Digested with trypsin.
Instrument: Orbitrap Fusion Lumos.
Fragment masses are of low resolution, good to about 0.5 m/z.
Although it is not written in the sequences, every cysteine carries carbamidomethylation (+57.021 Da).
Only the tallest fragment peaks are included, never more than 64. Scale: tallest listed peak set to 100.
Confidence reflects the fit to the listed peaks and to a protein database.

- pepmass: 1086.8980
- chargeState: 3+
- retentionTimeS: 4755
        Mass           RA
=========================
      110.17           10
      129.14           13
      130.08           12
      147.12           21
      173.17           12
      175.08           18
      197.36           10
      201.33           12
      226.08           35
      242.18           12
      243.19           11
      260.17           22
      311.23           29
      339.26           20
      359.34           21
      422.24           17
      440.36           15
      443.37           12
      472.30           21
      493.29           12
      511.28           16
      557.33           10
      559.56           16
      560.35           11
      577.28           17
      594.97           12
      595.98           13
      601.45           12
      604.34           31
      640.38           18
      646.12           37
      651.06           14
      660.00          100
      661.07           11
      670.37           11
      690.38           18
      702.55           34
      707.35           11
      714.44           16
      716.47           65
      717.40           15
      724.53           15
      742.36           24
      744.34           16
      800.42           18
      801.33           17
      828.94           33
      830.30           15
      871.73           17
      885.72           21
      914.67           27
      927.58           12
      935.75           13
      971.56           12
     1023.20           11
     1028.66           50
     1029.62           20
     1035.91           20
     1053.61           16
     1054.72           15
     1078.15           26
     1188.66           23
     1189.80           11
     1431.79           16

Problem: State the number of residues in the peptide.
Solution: The peptide is 30 residues long.

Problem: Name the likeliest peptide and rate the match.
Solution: LSLGFSHPVDHQLPAGITAECPTQTEIVLK
Certainty: almost certain, 99%

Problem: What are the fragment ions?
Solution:
Imm-H: 110.17
y1-H2O: 129.14
y1: 147.12
a2: 173.17
y2-H2O: 242.18
y2: 260.17
y3: 359.34
y4: 472.30
y10++: 594.97
b11++: 595.98
y5: 601.45
b12++: 660.00
y6: 702.55
a7: 714.44
b13++: 716.47
b7: 742.36
b15++: 800.42
b16++: 828.94
y15++: 830.30
b17++ or y24+++: 885.72
y17++ or y25+++: 914.67
y9: 1028.66
y9 M+1: 1029.62
b20++: 1035.91
b10: 1053.61
y10: 1188.66
y10 M+1: 1189.80
b13: 1431.79

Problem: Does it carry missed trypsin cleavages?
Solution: No, none.

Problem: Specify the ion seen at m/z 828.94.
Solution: Ion b16++ is the peak at m/z 828.94: the first 16 residues (LSLGFSHPVDHQLPAG), charge 2+.